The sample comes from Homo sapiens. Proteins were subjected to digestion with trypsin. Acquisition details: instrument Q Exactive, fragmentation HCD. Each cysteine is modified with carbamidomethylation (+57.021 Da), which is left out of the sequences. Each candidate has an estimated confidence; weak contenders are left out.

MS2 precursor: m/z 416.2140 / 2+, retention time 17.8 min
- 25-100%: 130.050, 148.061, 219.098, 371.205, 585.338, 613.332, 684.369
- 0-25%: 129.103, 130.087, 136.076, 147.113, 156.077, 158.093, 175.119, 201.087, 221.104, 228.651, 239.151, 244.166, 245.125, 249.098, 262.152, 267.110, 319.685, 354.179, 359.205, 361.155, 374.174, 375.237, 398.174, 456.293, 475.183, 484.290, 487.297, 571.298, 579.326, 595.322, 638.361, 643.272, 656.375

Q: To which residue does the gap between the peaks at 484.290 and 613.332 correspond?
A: Here the gap is 129.042, a match for glutamate (E) with its residue mass of 129.043.

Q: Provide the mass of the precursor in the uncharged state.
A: 830.413 Da, calculated as (m/z − 1.00728) × 2.

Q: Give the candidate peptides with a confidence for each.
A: VRDLEAE, probability 95%

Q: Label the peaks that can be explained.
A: b5 (613.332); y1 (148.061); a5 (585.338); b6 (684.369); b3 (371.205); y2 (219.098); y1-H2O (130.050); a6 (656.375); b4 (484.290); b3-NH3 (354.179); b2-NH3 (239.151); y2-H2O (201.087); a4 (456.293); b5-H2O (595.322)

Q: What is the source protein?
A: Filensin (BFSP1, Q12934), residues 99 to 105.